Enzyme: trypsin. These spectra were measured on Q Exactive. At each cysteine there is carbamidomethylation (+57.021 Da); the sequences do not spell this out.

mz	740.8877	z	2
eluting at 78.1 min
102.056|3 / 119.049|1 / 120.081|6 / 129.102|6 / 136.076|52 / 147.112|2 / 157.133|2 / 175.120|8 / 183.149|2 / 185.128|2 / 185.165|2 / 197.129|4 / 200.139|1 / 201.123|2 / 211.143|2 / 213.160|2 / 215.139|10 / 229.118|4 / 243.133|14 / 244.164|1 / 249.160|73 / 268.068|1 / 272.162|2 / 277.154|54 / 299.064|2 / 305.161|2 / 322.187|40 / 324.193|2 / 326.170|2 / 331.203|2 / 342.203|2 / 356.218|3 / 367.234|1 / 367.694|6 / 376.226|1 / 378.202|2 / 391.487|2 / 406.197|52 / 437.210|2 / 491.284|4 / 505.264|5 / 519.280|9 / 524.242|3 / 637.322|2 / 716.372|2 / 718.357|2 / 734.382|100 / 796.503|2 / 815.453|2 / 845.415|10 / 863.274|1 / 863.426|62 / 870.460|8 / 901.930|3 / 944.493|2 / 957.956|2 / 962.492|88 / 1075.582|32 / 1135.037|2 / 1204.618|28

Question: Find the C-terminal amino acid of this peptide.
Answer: The residue is arginine (R).

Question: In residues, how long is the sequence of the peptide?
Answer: Its length is 12 residues.

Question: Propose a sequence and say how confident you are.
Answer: YLEIVEPISDFR, 99%

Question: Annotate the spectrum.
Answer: {"immonium E": 102.056, "immonium F": 120.081, "immonium Y": 136.076, "y1": 175.120, "internal PI-CO": 183.149, "internal IV-CO": 185.165, "internal IS": 201.123, "internal PI": 211.143, "internal IV": 213.160, "internal LE-CO": 215.139, "internal VE": 229.118, "internal LE": 243.133, "a2": 249.160, "b2": 277.154, "y2-NH3": 305.161, "y2": 322.187, "internal EIV-H2O": 324.193, "internal VEP": 326.170, "internal EIV": 342.203, "internal LEI": 356.218, "y6++": 367.694, "a3": 378.202, "b3": 406.197, "y3": 437.210, "a4": 491.284, "b4": 519.280, "y4": 524.242, "y5": 637.322, "y6-H2O": 716.372, "y6": 734.382, "y7-H2O": 845.415, "y7": 863.426, "y8": 962.492, "y9": 1075.582, "y10": 1204.618}

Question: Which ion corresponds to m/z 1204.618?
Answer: The ion y10 gives the peak at m/z 1204.618; it corresponds to the last 10 residues (EIVEPISDFR), charge 1+.

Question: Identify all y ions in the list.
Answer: y1, y2, y3, y4, y5, y6, y7, y8, y9 and y10.